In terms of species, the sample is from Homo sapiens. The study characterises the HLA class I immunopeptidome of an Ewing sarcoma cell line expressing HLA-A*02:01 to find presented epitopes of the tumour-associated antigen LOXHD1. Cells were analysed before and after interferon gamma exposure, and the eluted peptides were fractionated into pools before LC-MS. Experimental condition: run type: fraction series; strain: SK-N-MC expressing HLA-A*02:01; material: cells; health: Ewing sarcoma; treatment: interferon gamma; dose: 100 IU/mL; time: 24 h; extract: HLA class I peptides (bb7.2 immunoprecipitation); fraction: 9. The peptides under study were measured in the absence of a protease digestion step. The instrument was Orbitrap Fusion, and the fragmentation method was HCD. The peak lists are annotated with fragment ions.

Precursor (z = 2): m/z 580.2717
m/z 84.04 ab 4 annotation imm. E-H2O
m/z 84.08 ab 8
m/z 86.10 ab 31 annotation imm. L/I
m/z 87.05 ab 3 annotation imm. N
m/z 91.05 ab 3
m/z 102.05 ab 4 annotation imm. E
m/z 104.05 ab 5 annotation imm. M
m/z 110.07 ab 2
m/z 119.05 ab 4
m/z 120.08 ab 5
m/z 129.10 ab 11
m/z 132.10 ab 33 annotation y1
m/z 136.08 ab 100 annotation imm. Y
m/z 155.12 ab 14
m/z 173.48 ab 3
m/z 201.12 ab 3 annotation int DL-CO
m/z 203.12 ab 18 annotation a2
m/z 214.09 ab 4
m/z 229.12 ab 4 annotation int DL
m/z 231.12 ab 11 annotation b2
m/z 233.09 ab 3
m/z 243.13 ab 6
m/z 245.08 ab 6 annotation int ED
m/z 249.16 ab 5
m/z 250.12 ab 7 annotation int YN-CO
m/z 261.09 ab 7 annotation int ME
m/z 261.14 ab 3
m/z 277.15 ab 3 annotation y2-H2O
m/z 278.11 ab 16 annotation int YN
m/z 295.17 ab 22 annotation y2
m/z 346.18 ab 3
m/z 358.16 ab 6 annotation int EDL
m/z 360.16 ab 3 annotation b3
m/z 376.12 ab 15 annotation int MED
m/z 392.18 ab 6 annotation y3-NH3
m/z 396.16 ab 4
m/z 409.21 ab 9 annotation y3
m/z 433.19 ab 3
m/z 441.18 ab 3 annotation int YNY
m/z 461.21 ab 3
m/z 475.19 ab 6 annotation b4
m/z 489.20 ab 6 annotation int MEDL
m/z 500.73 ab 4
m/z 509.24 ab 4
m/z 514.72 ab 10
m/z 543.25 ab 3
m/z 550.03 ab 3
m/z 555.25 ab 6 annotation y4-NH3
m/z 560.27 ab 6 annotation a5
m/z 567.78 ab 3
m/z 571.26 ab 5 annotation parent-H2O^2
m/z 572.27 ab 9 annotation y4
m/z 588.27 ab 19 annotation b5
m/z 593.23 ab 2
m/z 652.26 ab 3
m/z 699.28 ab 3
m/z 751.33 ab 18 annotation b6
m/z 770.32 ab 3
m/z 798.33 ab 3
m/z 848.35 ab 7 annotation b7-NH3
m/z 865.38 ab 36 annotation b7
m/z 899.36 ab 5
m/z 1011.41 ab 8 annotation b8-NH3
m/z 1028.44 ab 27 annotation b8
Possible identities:
  VMEDLYNYI	0.99
Molecular formula: C53H78N10O17S | Explained intensity: 79% | Protein match: Ribonucleoside-diphosphate reductase large subunit (RRM1, P23921) | Residues: 97-105 | Protein's organism: Homo sapiens | Precursor neutral mass: 1158.529 Da